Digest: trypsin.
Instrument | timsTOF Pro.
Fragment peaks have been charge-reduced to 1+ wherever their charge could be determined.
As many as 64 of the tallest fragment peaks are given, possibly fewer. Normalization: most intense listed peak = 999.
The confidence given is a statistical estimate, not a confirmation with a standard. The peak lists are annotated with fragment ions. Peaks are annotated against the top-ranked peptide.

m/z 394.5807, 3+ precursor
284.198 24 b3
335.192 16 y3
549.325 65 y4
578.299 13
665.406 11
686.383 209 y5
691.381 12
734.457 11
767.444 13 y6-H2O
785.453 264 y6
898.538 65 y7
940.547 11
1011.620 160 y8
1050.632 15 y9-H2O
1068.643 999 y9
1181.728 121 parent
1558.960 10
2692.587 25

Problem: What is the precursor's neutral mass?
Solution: 1180.720 Da, from (m/z − 1.00728) × 3.

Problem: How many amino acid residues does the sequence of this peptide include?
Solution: Residue count: 10.

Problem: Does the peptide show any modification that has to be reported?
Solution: Yes, report hydroxyisobutyrylation on K7.

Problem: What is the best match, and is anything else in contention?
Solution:
1. IGLIVHK[hydroxyisobutyryl]TSK	90%

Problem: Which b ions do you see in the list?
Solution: b3.

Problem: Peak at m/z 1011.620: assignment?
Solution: The m/z 1011.620 peak is y8, meaning the last 8 residues (LIVHKTSK), charge 1+.